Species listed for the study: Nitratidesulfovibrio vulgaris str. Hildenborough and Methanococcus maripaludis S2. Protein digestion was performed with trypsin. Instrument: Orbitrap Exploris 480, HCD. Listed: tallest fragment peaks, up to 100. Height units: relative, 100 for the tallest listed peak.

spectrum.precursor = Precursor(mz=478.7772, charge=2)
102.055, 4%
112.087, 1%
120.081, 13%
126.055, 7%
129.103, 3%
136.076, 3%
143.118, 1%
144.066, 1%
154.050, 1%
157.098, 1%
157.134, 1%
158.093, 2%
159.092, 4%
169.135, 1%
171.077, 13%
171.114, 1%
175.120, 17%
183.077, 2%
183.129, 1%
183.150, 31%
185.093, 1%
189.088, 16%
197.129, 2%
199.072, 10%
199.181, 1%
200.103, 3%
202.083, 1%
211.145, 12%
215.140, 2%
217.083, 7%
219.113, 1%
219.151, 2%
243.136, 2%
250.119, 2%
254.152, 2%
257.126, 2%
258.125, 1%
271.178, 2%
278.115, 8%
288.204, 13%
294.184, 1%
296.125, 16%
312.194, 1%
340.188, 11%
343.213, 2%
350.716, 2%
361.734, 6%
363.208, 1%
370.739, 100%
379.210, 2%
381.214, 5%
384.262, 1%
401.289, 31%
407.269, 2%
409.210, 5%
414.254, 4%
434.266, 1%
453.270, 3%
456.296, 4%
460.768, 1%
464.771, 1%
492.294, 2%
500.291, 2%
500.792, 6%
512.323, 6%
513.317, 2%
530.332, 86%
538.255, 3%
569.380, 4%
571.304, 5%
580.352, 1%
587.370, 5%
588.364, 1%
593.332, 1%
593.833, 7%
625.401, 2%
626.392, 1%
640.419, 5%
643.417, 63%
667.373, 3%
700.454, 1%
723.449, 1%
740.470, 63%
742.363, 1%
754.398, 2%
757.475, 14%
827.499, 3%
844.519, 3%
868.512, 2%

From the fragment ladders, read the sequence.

Taking the precursor at m/z 478.7772 with its charge of 2+, we get a neutral mass of 955.540 Da.

y ions, from the C-terminus, starting at water plus a proton (19.018):
y1 175.120: +156.102 = R
y2 288.204: +113.084 = L/I
y3 401.289: +113.085 = L/I
y4 530.332: +129.043 = E
y5 643.417: +113.085 = L/I
y6 740.470: +97.053 = P
y7 827.499: +87.029 = S
From the end of the y ladder to the whole peptide (MH+): 129.05 = E

Peptide match ESPLELLR; calc. mass 955.534 Da. The mass differences alone cannot distinguish L from I.

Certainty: very high, 99%
Identified fragments:
  102.06 a_1
  112.09 immonium R-NH3
  157.10 int(SP-CO)
  158.09 y_1-NH3
  175.12 y_1
  183.15 int(PL-CO)
  185.09 int(SP)
  189.09 a_2
  199.07 b_2-H2O
  211.15 int(PL)
  215.14 int(LE-CO)
  217.08 b_2
  243.14 int(LE)
  271.18 y_2-NH3
  288.20 y_2
  296.13 b_3-H2O
  340.19 int(PLE)
  361.73 y_6-H2O^2
  370.74 y_6^2
  384.26 y_3-NH3
  401.29 y_3
  409.21 b_4-H2O
  414.25 y_7^2
  453.27 int(PLEL)
  512.32 y_4-H2O
  530.33 y_4
  538.26 b_5-H2O
  625.40 y_5-H2O
  626.39 y_5-NH3
  643.42 y_5
  723.45 y_6-NH3
  740.47 y_6
  827.50 y_7